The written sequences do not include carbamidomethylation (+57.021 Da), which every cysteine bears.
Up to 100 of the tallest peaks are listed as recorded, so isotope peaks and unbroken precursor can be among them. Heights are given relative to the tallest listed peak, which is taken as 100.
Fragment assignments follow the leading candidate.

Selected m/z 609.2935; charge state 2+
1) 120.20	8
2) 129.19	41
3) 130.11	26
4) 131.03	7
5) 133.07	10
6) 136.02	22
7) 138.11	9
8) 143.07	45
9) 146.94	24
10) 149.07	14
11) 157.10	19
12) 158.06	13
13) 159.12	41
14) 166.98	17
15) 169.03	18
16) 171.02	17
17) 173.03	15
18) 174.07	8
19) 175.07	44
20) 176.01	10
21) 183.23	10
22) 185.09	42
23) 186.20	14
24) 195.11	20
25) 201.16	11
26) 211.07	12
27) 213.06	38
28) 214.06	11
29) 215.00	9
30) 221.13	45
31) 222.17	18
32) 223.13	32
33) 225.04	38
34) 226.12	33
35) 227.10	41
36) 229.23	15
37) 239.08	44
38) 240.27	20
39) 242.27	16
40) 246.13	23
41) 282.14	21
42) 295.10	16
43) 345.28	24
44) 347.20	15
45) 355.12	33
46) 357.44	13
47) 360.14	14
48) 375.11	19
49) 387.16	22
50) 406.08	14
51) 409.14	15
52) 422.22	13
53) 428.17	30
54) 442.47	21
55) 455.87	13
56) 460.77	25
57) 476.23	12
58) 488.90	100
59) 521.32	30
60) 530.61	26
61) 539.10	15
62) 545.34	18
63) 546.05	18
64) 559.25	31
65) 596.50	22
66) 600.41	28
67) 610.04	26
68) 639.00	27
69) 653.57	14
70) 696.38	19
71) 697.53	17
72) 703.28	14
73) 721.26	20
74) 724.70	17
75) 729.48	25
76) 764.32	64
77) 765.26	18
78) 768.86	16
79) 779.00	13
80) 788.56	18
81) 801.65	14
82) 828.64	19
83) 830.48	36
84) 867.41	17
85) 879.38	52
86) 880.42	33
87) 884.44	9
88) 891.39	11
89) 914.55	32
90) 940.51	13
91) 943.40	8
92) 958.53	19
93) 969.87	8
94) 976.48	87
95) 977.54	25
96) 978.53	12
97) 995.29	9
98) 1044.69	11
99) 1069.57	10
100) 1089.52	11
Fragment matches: 129.19 b2 or y1-H2O, 159.12 imm. W, 242.27 b3, 488.90 y9++, 521.32 y5, 545.34 y10++, 600.41 prec-H2O++, 764.32 y7, 765.26 y7 isotope, 867.41 b9-H2O, 879.38 y8, 880.42 y8 isotope, 976.48 y9, 977.54 y9 isotope, 1089.52 y10
Plausible peptides:
* AGLPDGWTSADK | 99%
Modified residues: none
Chemical formula: C53H80N14O19
Calculated monoisotopic mass: 1216.5724 Da
Precursor mass error: +0.0 ppm
Bond coverage: 5 of 11
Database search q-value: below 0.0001
Protein: Beta-lactamase (MSMEG_2658, A0QVQ7)
Location: 223-234
Stretches of unproven order: A1-G2, G6-W7, T8-K12

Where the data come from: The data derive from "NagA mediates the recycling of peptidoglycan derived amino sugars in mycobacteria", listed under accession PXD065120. The sample was prepared from Mycolicibacterium smegmatis. Experimental condition: material: whole cells; medium: Middlebrook 7H9; time: mid-exponential phase (OD600 0.8); genotype: nagA deletion mutant. Proteins were proteolysed with trypsin. The experiment used Orbitrap Fusion as its mass spectrometer. Expect fragment mass errors of up to 0.5 m/z.